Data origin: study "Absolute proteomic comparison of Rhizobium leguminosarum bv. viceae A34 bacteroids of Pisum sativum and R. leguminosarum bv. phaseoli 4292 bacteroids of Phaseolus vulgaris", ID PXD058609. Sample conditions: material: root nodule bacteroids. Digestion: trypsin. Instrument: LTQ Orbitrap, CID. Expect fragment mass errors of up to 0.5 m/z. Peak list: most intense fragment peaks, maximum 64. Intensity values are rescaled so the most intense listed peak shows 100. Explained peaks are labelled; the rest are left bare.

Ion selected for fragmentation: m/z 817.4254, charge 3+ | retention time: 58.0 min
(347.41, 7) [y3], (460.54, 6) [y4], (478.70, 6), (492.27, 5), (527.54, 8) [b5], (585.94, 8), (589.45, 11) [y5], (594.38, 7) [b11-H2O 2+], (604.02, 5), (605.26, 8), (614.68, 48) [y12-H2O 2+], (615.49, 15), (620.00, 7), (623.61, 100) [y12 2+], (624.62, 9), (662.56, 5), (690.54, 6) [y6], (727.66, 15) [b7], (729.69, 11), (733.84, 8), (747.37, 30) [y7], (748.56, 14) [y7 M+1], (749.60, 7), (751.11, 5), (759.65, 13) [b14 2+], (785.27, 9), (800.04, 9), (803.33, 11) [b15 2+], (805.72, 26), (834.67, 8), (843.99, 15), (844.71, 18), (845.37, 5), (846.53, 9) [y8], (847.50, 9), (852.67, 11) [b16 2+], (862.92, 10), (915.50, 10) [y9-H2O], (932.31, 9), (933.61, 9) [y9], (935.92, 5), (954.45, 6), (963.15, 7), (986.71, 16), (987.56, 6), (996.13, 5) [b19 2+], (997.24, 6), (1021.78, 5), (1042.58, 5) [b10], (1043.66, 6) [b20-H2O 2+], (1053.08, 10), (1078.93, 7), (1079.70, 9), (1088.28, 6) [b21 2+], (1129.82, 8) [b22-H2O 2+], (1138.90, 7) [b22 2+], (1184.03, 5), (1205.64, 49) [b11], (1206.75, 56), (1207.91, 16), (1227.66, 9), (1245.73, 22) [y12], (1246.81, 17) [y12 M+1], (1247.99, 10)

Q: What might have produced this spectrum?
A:
1. TGRLVTVEEGYPQSSVGTEIATR (99%)

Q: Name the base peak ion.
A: m/z 623.61 = y12 2+; the last 12 residues (PQSSVGTEIATR), charge 2+.

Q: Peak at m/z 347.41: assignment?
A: Peak m/z 347.41 -> y3: the last 3 residues (ATR), charge 1+.